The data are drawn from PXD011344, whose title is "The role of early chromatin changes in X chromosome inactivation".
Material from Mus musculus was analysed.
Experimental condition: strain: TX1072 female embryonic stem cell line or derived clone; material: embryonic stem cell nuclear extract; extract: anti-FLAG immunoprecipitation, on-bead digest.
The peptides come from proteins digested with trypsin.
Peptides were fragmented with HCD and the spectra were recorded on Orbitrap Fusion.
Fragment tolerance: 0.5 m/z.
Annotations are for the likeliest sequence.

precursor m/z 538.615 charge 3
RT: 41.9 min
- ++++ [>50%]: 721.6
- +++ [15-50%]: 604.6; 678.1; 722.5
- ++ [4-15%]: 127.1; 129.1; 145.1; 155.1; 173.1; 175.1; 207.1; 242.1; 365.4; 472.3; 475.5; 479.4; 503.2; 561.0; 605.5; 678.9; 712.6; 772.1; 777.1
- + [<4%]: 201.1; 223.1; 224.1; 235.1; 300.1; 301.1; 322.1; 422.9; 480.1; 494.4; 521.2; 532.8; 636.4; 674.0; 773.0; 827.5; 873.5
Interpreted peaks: y1 +R (175.1); y4 +PSL (472.3); y6++ +RT (365.4); y7++ +D (422.9); y8++ +L (479.4); y9++ +Y (561.0); y10++ +S (604.6); y11++ +F (678.1); y12++ +S (721.6); y13++ +T (772.1); b2 +AT (173.1); b9++ (521.2); y7-NH3 (827.5); y12-H2O+++ (475.5); b2-H2O (155.1); b3-H2O (242.1); a2 (145.1); y12-H2O++ or y6-NH3 (712.6); precursor-H2O+++ (532.8)
Rank 1: ATSFSYLDRTPSLR [99%]
Elemental formula: C71H112N20O23
Intensity explained: 73%
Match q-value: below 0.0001
Protein: DENN domain-containing protein 2B (Dennd2b, Q924W7)
Taxon: Mus musculus
Residues whose order the peaks leave open: P11-L13